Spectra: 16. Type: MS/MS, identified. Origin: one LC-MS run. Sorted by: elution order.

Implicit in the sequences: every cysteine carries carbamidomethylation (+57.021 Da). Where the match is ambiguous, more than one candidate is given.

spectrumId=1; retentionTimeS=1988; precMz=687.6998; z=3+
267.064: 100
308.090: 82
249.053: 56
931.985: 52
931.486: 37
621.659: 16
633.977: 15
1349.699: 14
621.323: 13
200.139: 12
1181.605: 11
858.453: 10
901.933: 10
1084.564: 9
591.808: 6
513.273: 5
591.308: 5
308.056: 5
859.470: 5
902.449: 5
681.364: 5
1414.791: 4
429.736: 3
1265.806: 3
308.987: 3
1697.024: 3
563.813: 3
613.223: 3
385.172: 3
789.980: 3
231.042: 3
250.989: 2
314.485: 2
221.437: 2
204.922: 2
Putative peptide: AKPAESKPAPPEPEEEVKK
Confidence in the match: probable
Close rivals: none found
Bond coverage: 5 of 18; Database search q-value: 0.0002; Source protein: Proteophosphoglycan, putative (8025798, B7P7K2); Stretches of unproven order: A1-K2, P3-K7, P8-A9, P11-E12, P13-K19
Fragment ions: {"858.453": "y7", "429.736": "y7^2+", "1084.564": "y9", "1181.605": "y10", "591.308": "y10^2+", "1349.699": "y12", "931.486": "y17^2+", "621.323": "y17^3+", "200.139": "b2", "591.808": "y10^2+ isotope", "621.659": "y17^3+ isotope", "931.985": "y17^2+ isotope"}

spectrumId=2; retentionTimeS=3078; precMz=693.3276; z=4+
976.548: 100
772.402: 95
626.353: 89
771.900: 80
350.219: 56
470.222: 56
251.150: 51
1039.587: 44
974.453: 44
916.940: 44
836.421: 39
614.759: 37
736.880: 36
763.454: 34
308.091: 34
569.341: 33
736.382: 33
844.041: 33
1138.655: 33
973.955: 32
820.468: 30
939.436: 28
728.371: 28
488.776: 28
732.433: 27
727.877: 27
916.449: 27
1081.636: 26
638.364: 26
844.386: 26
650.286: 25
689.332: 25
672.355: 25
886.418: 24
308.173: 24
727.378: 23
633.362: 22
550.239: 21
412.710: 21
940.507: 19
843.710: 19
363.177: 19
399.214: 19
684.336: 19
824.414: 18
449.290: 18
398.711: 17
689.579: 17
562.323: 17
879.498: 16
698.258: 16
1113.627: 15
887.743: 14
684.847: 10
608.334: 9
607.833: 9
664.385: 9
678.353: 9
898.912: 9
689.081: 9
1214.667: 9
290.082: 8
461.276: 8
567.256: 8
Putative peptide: IKGHECVDCEAQETHPFVATSQVK
Confidence in the match: secure
Close rivals: none found
Bond coverage: 17 of 23; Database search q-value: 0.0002; Stretches of unproven order: G3-C6, S21-K24
Fragment ions: {"461.276": "y4", "562.323": "y5", "633.362": "y6", "732.433": "y7", "879.498": "y8", "976.548": "y9", "488.776": "y9^2+", "1113.627": "y10", "1214.667": "y11", "607.833": "y11^2+", "672.355": "y12^2+", "736.382": "y13^2+", "771.900": "y14^2+", "836.421": "y15^2+", "916.449": "y16^2+", "973.955": "y17^2+", "843.710": "y22^3+", "886.418": "y23^3+", "363.177": "b6^2+", "824.414": "b7", "412.710": "b7^2+", "939.436": "b8", "470.222": "b8^2+", "550.239": "b9^2+", "614.759": "b10^2+", "650.286": "b11^2+", "308.173": "y6-H2O^2+", "727.378": "y13-H2O^2+", "727.877": "y13-NH3^2+", "689.081": "p-NH3^4+", "290.082": "EC internal", "608.334": "y11^2+ isotope", "689.332": "p-NH3^4+ isotope", "689.579": "p-NH3^4+ 2nd isotope", "736.880": "y13^2+ isotope", "772.402": "y14^2+ isotope", "844.041": "y22^3+ isotope", "974.453": "y17^2+ isotope"}

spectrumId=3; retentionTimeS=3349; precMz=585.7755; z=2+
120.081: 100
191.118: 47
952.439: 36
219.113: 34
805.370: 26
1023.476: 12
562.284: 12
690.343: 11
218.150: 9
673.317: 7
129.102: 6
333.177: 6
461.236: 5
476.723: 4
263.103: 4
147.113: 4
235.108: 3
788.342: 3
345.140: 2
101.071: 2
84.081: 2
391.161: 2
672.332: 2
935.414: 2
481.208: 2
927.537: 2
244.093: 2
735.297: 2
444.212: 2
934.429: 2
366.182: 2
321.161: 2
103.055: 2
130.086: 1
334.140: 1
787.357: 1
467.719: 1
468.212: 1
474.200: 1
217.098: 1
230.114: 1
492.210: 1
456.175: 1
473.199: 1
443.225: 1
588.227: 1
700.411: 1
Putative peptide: FAFDQTQDAK
Confidence in the match: secure
Close rivals: none found
Bond coverage: 9 of 9; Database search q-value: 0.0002; Stretches of unproven order: none
Fragment ions: {"147.113": "y1", "218.150": "y2", "333.177": "y3", "461.236": "y4", "562.284": "y5", "690.343": "y6", "805.370": "y7", "952.439": "y8", "476.723": "y8^2+", "1023.476": "y9", "219.113": "b2", "366.182": "b3", "481.208": "b4", "129.102": "y1-H2O", "130.086": "y1-NH3", "443.225": "y4-H2O", "444.212": "y4-NH3", "672.332": "y6-H2O", "673.317": "y6-NH3", "787.357": "y7-H2O", "788.342": "y7-NH3", "934.429": "y8-H2O", "935.414": "y8-NH3", "467.719": "y8-H2O^2+", "468.212": "y8-NH3^2+", "191.118": "a2", "230.114": "QT internal", "235.108": "FD-CO internal", "244.093": "DQ internal", "263.103": "FD internal", "334.140": "AFD internal", "345.140": "DQT internal", "391.161": "FDQ internal", "473.199": "DQTQ internal", "492.210": "FDQT internal", "84.081": "K-NH3 immonium", "101.071": "Q immonium", "120.081": "F immonium"}

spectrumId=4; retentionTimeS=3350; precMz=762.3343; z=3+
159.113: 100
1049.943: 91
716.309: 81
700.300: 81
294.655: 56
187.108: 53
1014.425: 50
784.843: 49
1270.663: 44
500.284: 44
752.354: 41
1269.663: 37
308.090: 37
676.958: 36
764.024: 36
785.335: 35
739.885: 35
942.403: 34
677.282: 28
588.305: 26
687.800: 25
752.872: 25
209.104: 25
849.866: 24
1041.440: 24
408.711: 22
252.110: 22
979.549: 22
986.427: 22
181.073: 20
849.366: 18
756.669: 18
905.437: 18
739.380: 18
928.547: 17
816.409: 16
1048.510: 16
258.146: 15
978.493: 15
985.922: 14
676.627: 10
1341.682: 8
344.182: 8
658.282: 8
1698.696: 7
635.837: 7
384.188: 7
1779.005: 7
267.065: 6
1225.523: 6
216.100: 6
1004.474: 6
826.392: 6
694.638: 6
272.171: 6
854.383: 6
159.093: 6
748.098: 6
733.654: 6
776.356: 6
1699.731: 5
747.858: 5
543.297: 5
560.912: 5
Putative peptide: SVAGSWEHGPCGEDLDCRPR
Confidence in the match: secure
Close rivals: none found
Bond coverage: 12 of 19; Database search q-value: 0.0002; Stretches of unproven order: S1-V2, P10-G12, E13-D14, L15-D16, C17-R18, P19-R20
Fragment ions: {"272.171": "y2", "588.305": "y4", "294.655": "y4^2+", "816.409": "y6", "408.711": "y6^2+", "687.800": "y11^2+", "716.309": "y12^2+", "784.843": "y13^2+", "849.366": "y14^2+", "942.403": "y15^2+", "985.922": "y16^2+", "1014.425": "y17^2+", "1049.943": "y18^2+", "700.300": "y18^3+", "187.108": "b2", "258.146": "b3", "854.383": "b8", "1225.523": "b12", "1041.440": "y18-NH3^2+", "384.188": "b5-H2O", "159.113": "a2", "826.392": "a8", "756.669": "p-NH3^3+", "216.100": "AGS internal", "159.093": "W immonium", "849.866": "y14^2+ isotope", "986.427": "y16^2+ isotope"}

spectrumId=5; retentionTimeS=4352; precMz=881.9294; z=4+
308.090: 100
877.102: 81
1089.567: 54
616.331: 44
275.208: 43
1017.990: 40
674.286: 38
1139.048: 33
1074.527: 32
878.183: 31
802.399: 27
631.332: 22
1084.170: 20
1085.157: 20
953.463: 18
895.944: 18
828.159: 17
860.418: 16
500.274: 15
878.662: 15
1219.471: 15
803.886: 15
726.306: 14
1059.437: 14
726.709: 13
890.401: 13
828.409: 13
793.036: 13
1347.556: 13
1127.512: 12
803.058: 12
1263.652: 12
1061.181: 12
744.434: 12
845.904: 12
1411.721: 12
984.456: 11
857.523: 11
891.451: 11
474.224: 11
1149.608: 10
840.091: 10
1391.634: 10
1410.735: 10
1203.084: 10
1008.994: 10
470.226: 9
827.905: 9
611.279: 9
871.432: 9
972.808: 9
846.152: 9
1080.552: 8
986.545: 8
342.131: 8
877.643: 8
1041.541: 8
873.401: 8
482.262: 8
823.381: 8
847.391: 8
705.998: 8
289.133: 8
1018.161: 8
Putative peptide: TDKEHDEGFCKPSIVSHFFNYEIKPEDKK
Confidence in the match: secure
Close rivals: none found
Bond coverage: 17 of 28; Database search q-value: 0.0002; Source protein: Putative vitellogenin-2 (A0A4D5RG15); Stretches of unproven order: T1-D2, K3-E4, E7-F9, P12-V15, S16-H17, P25-D27
Fragment ions: {"275.208": "y2", "616.331": "y5", "744.434": "y6", "857.523": "y7", "986.545": "y8", "1149.608": "y9", "1263.652": "y10", "1410.735": "y11", "891.451": "y14^2+", "1089.567": "y18^2+", "726.709": "y18^3+", "827.905": "y27^4+", "474.224": "b4", "611.279": "b5", "726.306": "b6", "1059.437": "b9", "1219.471": "b10", "1347.556": "b11", "674.286": "b11^2+", "984.456": "b17^2+", "1084.170": "b27^3+", "1080.552": "y18-H2O^2+", "342.131": "PED internal", "470.226": "KPED internal", "828.159": "y27^4+ isotope", "828.409": "y27^4+ 2nd isotope"}

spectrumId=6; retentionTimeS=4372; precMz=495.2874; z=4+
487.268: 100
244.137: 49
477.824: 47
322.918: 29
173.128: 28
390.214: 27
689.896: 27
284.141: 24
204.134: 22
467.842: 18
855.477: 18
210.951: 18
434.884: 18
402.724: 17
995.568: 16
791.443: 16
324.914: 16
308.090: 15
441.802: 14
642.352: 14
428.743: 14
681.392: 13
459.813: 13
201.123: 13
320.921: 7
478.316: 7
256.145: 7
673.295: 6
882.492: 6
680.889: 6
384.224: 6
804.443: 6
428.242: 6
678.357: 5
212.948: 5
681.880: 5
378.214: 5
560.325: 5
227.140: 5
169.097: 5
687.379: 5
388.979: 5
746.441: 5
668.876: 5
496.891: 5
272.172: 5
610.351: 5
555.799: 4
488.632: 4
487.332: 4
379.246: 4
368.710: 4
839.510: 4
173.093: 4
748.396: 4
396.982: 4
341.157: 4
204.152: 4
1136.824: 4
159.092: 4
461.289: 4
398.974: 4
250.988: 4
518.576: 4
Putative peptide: KIHVFQELKPASIPWGK
Confidence in the match: secure
Close rivals: none found
Bond coverage: 10 of 16; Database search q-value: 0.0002; Source protein: Glyceraldehyde-3-phosphate dehydrogenase (8053012, B7PKP9); Stretches of unproven order: K1-H3, F5-E7, P10-A11, G16-K17
Fragment ions: {"204.134": "y2", "390.214": "y3", "487.268": "y4", "244.137": "y4^2+", "687.379": "y6", "855.477": "y8", "428.242": "y8^2+", "379.246": "b3", "478.316": "b4", "882.492": "b7", "995.568": "b8", "689.896": "b12^2+", "746.441": "b13^2+", "668.876": "y12-NH3^2+", "791.443": "y14-H2O^2+", "461.289": "b4-NH3", "368.710": "b6-NH3^2+", "680.889": "b12-H2O^2+", "681.392": "b12-NH3^2+", "169.097": "PA internal", "173.128": "SI-CO internal", "201.123": "SI internal", "256.145": "PW-CO internal", "284.141": "PW internal", "384.224": "KPAS internal", "159.092": "W immonium"}

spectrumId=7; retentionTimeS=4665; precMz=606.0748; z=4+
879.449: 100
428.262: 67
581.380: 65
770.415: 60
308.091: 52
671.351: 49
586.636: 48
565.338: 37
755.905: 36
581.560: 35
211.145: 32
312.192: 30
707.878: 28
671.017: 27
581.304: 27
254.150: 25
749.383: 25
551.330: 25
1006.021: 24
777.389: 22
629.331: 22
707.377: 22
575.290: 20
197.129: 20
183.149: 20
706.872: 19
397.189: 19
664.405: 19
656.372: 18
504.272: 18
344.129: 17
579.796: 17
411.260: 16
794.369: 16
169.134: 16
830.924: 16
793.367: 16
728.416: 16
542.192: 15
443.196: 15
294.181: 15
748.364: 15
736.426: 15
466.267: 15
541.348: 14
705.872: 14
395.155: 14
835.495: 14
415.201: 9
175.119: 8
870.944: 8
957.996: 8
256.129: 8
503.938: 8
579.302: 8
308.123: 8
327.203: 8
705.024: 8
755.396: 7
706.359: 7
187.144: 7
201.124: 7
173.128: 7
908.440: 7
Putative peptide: VPLTPGVPYSHTAHEVELFTVK
Confidence in the match: probable
Close rivals: none found
Bond coverage: 9 of 21; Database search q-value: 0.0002; Source protein: Hemelipoglycoprotein, putative (IscW_ISCW012424, B7QGE3); Stretches of unproven order: V1-P2, L3-T4, P5-G6, H11-E15, E17-K22
Fragment ions: {"736.426": "y6", "835.495": "y7", "705.872": "y12^2+", "749.383": "y13^2+", "830.924": "y14^2+", "879.449": "y15^2+", "586.636": "y15^3+", "1006.021": "y18^2+", "671.017": "y18^3+", "197.129": "b2", "411.260": "b4", "565.338": "b6", "664.405": "b7", "870.944": "y15-NH3^2+", "169.134": "a2", "254.150": "PGV internal", "256.129": "TPG internal", "294.181": "PLT-H2O internal", "312.192": "PLT internal", "466.267": "PLTPG internal", "671.351": "y18^3+ isotope"}

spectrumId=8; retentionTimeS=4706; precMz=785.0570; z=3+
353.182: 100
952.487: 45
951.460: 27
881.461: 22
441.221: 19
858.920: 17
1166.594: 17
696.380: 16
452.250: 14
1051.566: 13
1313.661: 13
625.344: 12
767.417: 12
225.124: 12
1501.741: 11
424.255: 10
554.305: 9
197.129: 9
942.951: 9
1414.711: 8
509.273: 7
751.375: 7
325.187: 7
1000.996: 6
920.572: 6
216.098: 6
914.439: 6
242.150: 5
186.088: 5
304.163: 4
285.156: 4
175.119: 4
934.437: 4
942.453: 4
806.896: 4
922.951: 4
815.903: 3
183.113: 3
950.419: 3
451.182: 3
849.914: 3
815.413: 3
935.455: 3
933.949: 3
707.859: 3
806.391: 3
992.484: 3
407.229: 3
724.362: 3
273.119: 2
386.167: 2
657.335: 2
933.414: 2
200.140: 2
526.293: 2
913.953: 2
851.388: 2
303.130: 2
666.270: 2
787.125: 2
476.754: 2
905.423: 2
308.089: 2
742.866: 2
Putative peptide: (-17.03)-QLQVGQSQSTFDVANAAAIHER
Confidence in the match: secure
Close rivals: none found
Bond coverage: 20 of 21; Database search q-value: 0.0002; Stretches of unproven order: Q1-L2
Fragment ions: {"175.119": "y1", "304.163": "y2", "441.221": "y3", "554.305": "y4", "625.344": "y5", "696.380": "y6", "767.417": "y7", "881.461": "y8", "476.754": "y9^2+", "1051.566": "y10", "1166.594": "y11", "1313.661": "y12", "657.335": "y12^2+", "1414.711": "y13", "707.859": "y13^2+", "1501.741": "y14", "751.375": "y14^2+", "858.920": "y16^2+", "922.951": "y17^2+", "951.460": "y18^2+", "1000.996": "y19^2+", "225.124": "b2", "353.182": "b3", "452.250": "b4", "509.273": "b5", "724.362": "b7", "742.866": "y14-NH3^2+", "806.391": "y15-H2O^2+", "806.896": "y15-NH3^2+", "849.914": "y16-H2O^2+", "914.439": "y17-NH3^2+", "942.453": "y18-H2O^2+", "942.951": "y18-NH3^2+", "992.484": "y19-NH3^2+", "197.129": "a2", "325.187": "a3", "424.255": "a4", "186.088": "GQ internal", "216.098": "QS internal", "242.150": "LQ internal", "273.119": "GQS internal", "285.156": "QVG internal", "303.130": "SQS internal", "451.182": "STFD internal"}

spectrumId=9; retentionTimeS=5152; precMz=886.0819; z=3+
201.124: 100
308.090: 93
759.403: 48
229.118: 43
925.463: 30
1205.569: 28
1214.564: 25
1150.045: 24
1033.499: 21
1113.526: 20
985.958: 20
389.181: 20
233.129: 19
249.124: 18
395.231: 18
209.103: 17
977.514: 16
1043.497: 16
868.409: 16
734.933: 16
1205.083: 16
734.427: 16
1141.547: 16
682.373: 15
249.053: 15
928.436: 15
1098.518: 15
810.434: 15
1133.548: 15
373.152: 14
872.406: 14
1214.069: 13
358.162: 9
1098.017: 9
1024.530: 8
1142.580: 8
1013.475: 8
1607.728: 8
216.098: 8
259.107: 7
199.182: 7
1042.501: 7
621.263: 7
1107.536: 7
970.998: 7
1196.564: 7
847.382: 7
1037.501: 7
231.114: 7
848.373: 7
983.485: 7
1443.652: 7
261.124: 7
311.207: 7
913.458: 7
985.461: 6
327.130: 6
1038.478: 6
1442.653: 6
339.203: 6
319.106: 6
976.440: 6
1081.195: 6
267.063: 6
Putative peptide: DLESELNLHYGSNCVDQSSITFK
Confidence in the match: probable
Close rivals: none found
Bond coverage: 10 of 22; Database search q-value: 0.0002; Source protein: Hemelipoglycoprotein, putative (IscW_ISCW021709, B7Q406); Stretches of unproven order: D1-L2, S4-L6, L8-Y10, G11-C14, S18-I20, T21-K23
Fragment ions: {"395.231": "y3", "682.373": "y6", "810.434": "y7", "925.463": "y8", "1024.530": "y9", "1442.653": "y13", "928.436": "y16^2+", "985.461": "y17^2+", "1150.045": "y20^2+", "229.118": "b2", "358.162": "b3", "1214.564": "b10", "976.440": "y17-H2O^2+", "1098.017": "y19-NH3^2+", "1205.569": "y21-H2O^2+", "1033.499": "b9-H2O", "1196.564": "b10-H2O", "201.124": "a2", "1098.518": "y19-NH3^2+ isotope", "1443.652": "y13 isotope"}

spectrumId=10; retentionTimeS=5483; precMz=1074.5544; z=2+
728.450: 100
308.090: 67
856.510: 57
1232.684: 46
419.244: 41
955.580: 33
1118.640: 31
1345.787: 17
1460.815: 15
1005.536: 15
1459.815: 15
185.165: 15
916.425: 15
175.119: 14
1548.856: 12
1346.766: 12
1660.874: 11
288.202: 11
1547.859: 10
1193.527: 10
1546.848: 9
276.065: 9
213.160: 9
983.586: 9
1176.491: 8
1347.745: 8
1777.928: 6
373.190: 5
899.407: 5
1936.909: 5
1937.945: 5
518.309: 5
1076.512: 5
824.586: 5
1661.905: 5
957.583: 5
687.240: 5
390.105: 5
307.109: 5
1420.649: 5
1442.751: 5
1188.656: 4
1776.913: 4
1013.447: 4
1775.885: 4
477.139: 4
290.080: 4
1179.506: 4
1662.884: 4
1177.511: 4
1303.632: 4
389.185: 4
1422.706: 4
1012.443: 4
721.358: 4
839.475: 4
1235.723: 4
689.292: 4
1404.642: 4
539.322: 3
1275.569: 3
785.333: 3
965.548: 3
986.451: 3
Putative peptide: VICDNSNLNYVQPLVMIR
Confidence in the match: secure
Close rivals: none found
Bond coverage: 15 of 17; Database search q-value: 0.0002; Source protein: Peroxinectin, putative (IscW_ISCW007552, B7PUM7); Stretches of unproven order: V1-I2, P13-L14
Fragment ions: {"175.119": "y1", "288.202": "y2", "419.244": "y3", "518.309": "y4", "728.450": "y6", "856.510": "y7", "955.580": "y8", "1118.640": "y9", "1232.684": "y10", "1345.787": "y11", "1459.815": "y12", "1546.848": "y13", "1660.874": "y14", "1775.885": "y15", "213.160": "b2", "373.190": "b3", "689.292": "b6", "916.425": "b8", "1193.527": "b10", "1420.649": "b12", "839.475": "y7-NH3", "785.333": "b7-H2O", "899.407": "b8-NH3", "1012.443": "b9-H2O", "1013.447": "b9-NH3", "1176.491": "b10-NH3", "1275.569": "b11-NH3", "185.165": "a2", "276.065": "CD internal", "390.105": "CDN internal", "477.139": "CDNS internal", "1460.815": "y12 isotope", "1547.859": "y13 isotope", "1548.856": "y13 2nd isotope"}

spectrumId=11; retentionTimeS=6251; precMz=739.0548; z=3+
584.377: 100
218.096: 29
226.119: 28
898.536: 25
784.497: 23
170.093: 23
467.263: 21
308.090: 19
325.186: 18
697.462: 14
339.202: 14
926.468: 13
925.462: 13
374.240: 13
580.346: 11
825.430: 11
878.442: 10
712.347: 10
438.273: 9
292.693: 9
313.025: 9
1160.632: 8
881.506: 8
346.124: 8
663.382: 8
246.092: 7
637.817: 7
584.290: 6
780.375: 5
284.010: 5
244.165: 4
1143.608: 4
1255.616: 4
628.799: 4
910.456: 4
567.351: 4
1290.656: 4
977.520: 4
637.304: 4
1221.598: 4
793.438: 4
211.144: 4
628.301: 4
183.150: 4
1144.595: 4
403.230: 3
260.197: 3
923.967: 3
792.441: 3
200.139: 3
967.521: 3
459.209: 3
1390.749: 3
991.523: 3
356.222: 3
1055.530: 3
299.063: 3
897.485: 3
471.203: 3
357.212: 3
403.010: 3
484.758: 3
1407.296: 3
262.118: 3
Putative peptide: NMPQLQLTEDFNSLPLNLK
Confidence in the match: secure
Close rivals: none found
Bond coverage: 14 of 18; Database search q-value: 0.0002; Source protein: Secreted protein, putative (IscW_ISCW002824, B7P904); Stretches of unproven order: N1-M2, P3-Q4, D10-F11, L18-K19
Fragment ions: {"260.197": "y2", "374.240": "y3", "244.165": "y4^2+", "584.377": "y5", "292.693": "y5^2+", "697.462": "y6", "784.497": "y7", "898.536": "y8", "1160.632": "y10", "246.092": "b2", "471.203": "b4", "584.290": "b5", "712.347": "b6", "825.430": "b7", "926.468": "b8", "1055.530": "b9", "357.212": "y3-NH3", "567.351": "y5-NH3", "881.506": "y8-NH3", "1143.608": "y10-NH3", "218.096": "a2", "183.150": "LP-CO internal", "211.144": "LP internal", "226.119": "PQ internal", "262.118": "FN internal", "325.186": "PLN internal", "339.202": "PQL internal", "346.124": "TED internal", "438.273": "LPLN internal", "459.209": "LTED internal", "467.263": "PQLQ internal", "580.346": "PQLQL internal"}

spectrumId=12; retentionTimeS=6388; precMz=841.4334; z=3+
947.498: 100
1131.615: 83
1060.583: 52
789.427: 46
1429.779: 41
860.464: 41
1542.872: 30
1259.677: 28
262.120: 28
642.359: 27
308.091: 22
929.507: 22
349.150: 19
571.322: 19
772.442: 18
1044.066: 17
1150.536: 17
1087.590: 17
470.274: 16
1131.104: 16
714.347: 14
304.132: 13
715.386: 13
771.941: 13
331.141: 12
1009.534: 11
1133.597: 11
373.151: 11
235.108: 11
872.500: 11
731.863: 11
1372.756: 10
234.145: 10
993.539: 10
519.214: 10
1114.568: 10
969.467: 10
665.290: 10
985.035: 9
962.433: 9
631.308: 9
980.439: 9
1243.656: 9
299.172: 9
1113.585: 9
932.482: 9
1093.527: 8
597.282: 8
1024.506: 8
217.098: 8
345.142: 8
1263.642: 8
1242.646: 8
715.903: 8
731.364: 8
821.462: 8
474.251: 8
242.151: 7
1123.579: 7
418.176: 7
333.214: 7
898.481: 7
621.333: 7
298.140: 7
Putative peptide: GGFSSTQDTVLGLQALSAFATHVSK
Confidence in the match: secure
Close rivals: none found
Bond coverage: 20 of 24; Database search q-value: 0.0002; Stretches of unproven order: G1-F3, D8-T9, S24-K25
Fragment ions: {"234.145": "y2", "333.214": "y3", "470.274": "y4", "571.322": "y5", "642.359": "y6", "789.427": "y7", "860.464": "y8", "947.498": "y9", "474.251": "y9^2+", "1060.583": "y10", "1131.615": "y11", "1259.677": "y12", "1372.756": "y13", "1429.779": "y14", "715.386": "y14^2+", "1542.872": "y15", "771.941": "y15^2+", "821.462": "y16^2+", "929.507": "y18^2+", "993.539": "y19^2+", "1044.066": "y20^2+", "1087.590": "y21^2+", "1131.104": "y22^2+", "262.120": "b3", "349.150": "b4", "665.290": "b7", "980.439": "b10", "1093.527": "b11", "1150.536": "b12", "1263.642": "b13", "1242.646": "y12-NH3", "621.333": "y12-H2O^2+", "985.035": "y19-NH3^2+", "331.141": "b4-H2O", "418.176": "b5-H2O", "519.214": "b6-H2O", "962.433": "b10-H2O", "217.098": "FS-H2O internal", "235.108": "FS internal", "242.151": "LQ internal", "299.172": "GLQ internal", "345.142": "TQD internal", "772.442": "y15^2+ isotope", "1243.656": "y12-NH3 isotope"}

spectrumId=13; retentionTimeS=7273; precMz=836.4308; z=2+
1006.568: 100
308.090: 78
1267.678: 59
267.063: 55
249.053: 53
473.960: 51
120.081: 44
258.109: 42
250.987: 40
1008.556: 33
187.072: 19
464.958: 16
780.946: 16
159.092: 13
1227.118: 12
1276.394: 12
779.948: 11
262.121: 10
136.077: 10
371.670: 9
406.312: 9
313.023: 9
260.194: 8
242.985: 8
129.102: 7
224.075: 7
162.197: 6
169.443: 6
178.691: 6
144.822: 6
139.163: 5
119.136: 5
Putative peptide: ADAFGGFPMLLEYLK
Confidence in the match: probable
Close rivals: none found
Bond coverage: 5 of 14; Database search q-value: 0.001; Source protein: glutathione transferase (IscW_ISCW009570, B7PXH0); Stretches of unproven order: A1-D2, G5-F7, P8-Y13, L14-K15
Fragment ions: {"260.194": "y2", "1006.568": "y8", "1267.678": "y11", "187.072": "b2", "258.109": "b3", "129.102": "y1-H2O", "262.121": "FGG internal", "120.081": "F immonium", "136.077": "Y immonium"}

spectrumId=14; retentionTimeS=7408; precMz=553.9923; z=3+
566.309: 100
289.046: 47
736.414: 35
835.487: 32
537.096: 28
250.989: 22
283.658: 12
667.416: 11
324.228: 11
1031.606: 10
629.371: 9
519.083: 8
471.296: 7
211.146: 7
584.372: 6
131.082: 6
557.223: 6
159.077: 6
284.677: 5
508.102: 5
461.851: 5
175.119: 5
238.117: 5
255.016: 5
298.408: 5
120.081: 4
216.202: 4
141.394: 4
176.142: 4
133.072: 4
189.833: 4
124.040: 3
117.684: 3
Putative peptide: ASPLLFPVVGIPFFR
Confidence in the match: probable
Close rivals: none found
Bond coverage: 6 of 14; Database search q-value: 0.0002; Stretches of unproven order: A1-S2, P3-F6, P7-V8, G10-I11, P12-F14
Fragment ions: {"175.119": "y1", "566.309": "y4", "283.658": "y4^2+", "736.414": "y6", "835.487": "y7", "1031.606": "y9", "159.077": "b2", "629.371": "b6", "238.117": "b3-H2O", "131.082": "a2", "211.146": "PL internal", "324.228": "PLL internal", "471.296": "PLLF internal", "667.416": "PLLFPV internal", "120.081": "F immonium"}

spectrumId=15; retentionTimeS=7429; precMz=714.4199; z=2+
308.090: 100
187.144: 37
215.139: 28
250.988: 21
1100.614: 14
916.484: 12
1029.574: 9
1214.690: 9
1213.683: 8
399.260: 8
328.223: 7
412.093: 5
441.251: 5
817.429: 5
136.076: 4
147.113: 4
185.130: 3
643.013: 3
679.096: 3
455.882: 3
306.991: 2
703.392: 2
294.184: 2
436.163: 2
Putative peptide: TLLALVNYVFFK
Confidence in the match: secure
Close rivals: none found
Bond coverage: 9 of 11; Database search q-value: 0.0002; Stretches of unproven order: T1-L2, Y8-V9
Fragment ions: {"147.113": "y1", "294.184": "y2", "441.251": "y3", "703.392": "y5", "817.429": "y6", "916.484": "y7", "1029.574": "y8", "1100.614": "y9", "1213.683": "y10", "215.139": "b2", "328.223": "b3", "399.260": "b4", "187.144": "a2", "185.130": "LA internal", "136.076": "Y immonium", "1214.690": "y10 isotope"}

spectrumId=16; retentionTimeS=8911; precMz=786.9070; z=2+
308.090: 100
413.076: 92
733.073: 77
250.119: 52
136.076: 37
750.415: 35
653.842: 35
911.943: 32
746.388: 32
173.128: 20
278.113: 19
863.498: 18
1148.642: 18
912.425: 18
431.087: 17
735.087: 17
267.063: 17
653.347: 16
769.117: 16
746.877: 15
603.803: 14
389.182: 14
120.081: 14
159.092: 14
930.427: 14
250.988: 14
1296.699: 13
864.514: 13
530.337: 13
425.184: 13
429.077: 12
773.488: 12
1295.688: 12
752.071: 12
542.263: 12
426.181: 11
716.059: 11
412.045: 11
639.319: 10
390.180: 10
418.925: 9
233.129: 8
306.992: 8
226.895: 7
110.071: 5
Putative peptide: NYFGEVLGYGLNVK
Confidence in the match: probable
Close rivals: none found
Bond coverage: 5 of 13; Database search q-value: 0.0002; Stretches of unproven order: N1-Y2, G4-V6, G8-Y9, G10-K14
Fragment ions: {"530.337": "y5", "750.415": "y7", "863.498": "y8", "1148.642": "y11", "1295.688": "y12", "278.113": "b2", "425.184": "b3", "250.119": "a2", "120.081": "F immonium", "136.076": "Y immonium", "1296.699": "y12 isotope"}

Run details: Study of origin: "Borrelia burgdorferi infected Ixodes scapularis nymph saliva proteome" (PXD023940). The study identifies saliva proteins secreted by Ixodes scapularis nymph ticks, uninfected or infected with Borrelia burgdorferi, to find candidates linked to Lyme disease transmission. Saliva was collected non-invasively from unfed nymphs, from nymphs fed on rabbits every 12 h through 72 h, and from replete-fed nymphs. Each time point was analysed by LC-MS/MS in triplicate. Saliva collected into 2% pilocarpine-PBS; about 2 µg protein digested in-solution with trypsin in 2 M urea, reduced with TCEP, alkylated with iodoacetamide; nanoflow LC-MS/MS on a Q Exactive; spectral counting (NSAF). Experimental condition: organism: Ixodes scapularis; material: saliva. The digest was prepared with trypsin. Note that the instrument was Q Exactive.